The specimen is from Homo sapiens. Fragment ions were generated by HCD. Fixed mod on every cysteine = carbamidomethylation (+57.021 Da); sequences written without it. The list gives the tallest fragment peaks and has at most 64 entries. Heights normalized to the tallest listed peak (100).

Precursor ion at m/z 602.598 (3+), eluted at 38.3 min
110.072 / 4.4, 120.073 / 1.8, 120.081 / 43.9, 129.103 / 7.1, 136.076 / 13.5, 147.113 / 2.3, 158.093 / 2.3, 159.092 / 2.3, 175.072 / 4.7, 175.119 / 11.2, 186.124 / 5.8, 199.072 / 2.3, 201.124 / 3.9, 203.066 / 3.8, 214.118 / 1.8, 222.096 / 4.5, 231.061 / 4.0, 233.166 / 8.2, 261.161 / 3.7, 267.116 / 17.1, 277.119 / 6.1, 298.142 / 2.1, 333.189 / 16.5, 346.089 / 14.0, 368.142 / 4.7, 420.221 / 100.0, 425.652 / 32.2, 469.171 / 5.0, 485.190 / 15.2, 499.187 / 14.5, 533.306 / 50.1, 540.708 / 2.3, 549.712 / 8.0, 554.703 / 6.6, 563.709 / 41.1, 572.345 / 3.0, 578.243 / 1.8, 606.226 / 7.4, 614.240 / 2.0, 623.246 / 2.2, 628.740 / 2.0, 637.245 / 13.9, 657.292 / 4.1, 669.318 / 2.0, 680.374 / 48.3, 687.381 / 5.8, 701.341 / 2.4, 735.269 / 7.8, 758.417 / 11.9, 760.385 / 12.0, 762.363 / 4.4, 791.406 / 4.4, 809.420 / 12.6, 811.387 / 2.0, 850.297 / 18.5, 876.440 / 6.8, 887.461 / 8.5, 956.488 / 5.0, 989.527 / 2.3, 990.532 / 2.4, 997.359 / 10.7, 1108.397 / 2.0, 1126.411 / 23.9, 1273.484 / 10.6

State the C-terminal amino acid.
Arginine, R.

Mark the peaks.
175.119 y1 +R, 333.189 y3 +GT, 420.221 y4 +S, 533.306 y5 +I, 680.374 y6 +F, 809.420 y7 +E, 956.488 y8 +F, 669.318 y11^2 +HED, 203.066 b2 +DS, 469.171 b4 +EH, 606.226 b5 +H, 735.269 b6 +E, 368.142 b6^2, 850.297 b7 +D, 425.652 b7^2, 997.359 b8 +F, 499.187 b8^2, 1126.411 b9 +E, 563.709 b9^2, 1273.484 b10 +F, 637.245 b10^2, 158.093 y1-NH3, 791.406 y7-H2O, 1108.397 b9-H2O, 554.703 b9-H2O^2, 175.072 a2, 201.124 internal IS, 233.166 internal FI-CO, 261.161 internal FI, 277.119 internal FE, 110.072 H immonium, 120.081 F immonium

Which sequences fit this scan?
DSEHHEDFEFISGTR
Match probability: 99%
Next best: none close